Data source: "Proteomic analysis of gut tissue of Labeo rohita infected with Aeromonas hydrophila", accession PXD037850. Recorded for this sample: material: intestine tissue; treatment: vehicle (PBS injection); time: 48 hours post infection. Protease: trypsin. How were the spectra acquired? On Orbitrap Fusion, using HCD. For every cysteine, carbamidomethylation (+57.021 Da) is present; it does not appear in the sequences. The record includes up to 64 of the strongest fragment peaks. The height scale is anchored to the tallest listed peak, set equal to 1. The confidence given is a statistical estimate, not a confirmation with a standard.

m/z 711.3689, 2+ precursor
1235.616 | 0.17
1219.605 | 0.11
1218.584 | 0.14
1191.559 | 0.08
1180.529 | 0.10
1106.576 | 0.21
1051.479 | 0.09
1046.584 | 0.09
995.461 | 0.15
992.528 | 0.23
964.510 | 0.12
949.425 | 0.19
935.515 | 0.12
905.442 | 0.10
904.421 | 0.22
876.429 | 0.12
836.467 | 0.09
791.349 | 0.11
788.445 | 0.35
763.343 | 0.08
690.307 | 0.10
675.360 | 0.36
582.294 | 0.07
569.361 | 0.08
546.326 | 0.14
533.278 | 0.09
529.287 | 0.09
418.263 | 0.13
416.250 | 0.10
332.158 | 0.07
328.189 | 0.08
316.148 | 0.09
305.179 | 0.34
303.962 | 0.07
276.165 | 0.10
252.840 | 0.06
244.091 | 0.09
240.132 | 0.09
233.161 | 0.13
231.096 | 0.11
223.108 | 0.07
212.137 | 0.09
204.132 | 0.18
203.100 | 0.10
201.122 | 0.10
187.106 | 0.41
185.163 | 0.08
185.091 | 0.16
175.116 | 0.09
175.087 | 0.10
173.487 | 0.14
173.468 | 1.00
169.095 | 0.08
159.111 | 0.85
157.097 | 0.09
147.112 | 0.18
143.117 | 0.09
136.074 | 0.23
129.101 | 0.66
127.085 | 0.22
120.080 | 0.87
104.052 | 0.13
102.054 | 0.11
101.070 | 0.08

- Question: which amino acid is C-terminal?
  Lysine, written K.

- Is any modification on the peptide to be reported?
  No, there is none to report.

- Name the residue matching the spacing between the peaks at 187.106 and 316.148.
  It works out to 129.042, which fits glutamate (E) (residue mass 129.043).

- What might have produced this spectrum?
  SVENGFLEQITGK (near certain, 99%)

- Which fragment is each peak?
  [(101.070, "imm. Q"), (102.054, "imm. E"), (120.080, "imm. F"), (129.101, "y1-H2O"), (147.112, "y1"), (159.111, "a2"), (169.095, "b2-H2O"), (187.106, "b2"), (204.132, "y2"), (244.091, "EN internal"), (305.179, "y3"), (316.148, "b3"), (418.263, "y4"), (546.326, "y5"), (675.360, "y6"), (788.445, "y7"), (935.515, "y8"), (992.528, "y9"), (1106.576, "y10"), (1218.584, "b11"), (1235.616, "y11")]